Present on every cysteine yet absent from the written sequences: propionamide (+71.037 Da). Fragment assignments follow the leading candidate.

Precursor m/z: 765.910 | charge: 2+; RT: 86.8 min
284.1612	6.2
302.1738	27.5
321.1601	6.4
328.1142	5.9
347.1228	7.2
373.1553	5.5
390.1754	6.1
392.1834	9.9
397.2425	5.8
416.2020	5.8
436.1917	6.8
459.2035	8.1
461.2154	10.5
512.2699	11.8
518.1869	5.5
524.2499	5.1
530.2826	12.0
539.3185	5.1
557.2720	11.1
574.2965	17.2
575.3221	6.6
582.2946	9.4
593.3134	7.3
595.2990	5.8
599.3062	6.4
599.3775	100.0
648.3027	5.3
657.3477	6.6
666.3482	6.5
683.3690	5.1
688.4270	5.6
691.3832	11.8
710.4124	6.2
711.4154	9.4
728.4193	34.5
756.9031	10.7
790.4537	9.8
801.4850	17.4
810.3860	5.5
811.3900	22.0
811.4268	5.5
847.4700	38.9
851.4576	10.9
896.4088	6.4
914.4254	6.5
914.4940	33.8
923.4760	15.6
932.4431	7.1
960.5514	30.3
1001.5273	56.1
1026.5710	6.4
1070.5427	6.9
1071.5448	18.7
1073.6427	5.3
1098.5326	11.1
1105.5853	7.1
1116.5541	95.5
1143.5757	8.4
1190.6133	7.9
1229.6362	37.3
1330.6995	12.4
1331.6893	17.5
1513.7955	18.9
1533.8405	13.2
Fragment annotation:
ion	m/z
y5	599.3775
y6	728.4193
y7	914.4940
y8	1001.5273
y9	1116.5541
y10	1229.6362
y11	1330.6995
b3	302.1738
b5	530.2826
b8	932.4431
y6-H2O	710.4124
y9-H2O	1098.5326
y11-NH3²⁺	657.3477
b3-H2O	284.1612
b4-H2O	397.2425
b5-H2O	512.2699
b6-H2O	599.3062
b8-H2O	914.4254
parent-H2O²⁺	756.9031
int DSWE	518.1869
Plausible peptides:
#1 SLTLDSWEPELLK	99%
Theoretical neutral mass: 1529.7977 Da; Explained intensity: 52%; Bonds covered: 7 of 12; Protein: Arf-GAP with coiled-coil, ANK repeat and PH domain-containing protein 3 (ACAP3, Q96P50); Protein positions: 457-469; Organism: Homo sapiens; Precursor neutral mass: 1529.805 Da; Stretches of unproven order: S1-L2, P9-K13

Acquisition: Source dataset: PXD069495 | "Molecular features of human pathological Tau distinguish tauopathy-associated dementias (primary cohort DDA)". Species: Homo sapiens. Experimental condition: material: cerebral cortex; clinical group: chronic traumatic encephalopathy; extract: sarkosyl-insoluble fraction. Protease for the digest: trypsin. The mass spectrometer was timsTOF Pro.